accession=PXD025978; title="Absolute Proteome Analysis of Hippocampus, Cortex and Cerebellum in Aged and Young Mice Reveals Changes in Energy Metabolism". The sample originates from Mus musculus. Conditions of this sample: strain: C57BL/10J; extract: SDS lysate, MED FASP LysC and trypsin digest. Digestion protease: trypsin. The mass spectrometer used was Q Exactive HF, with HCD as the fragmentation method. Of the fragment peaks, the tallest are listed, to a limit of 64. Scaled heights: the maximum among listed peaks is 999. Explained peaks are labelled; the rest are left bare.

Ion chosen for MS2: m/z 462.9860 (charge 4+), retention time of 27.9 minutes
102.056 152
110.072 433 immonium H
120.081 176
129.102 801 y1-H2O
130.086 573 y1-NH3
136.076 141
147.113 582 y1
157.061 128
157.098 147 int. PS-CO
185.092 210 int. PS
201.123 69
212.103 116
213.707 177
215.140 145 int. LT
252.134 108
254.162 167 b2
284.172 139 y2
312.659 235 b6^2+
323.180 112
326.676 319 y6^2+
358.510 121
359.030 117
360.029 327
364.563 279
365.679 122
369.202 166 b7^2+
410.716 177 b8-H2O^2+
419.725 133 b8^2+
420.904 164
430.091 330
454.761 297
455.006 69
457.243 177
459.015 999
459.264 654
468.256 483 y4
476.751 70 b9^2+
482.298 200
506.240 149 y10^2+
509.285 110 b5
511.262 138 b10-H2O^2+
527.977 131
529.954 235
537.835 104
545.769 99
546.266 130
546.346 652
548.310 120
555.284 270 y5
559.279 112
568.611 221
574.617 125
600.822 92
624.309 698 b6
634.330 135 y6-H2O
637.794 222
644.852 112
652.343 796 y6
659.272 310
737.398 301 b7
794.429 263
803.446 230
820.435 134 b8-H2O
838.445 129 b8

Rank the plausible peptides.
PRPSADLTNSSAPSPSHK
Reliability: 99%

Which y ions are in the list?
y1, y2, y4, y5, y6 and y10.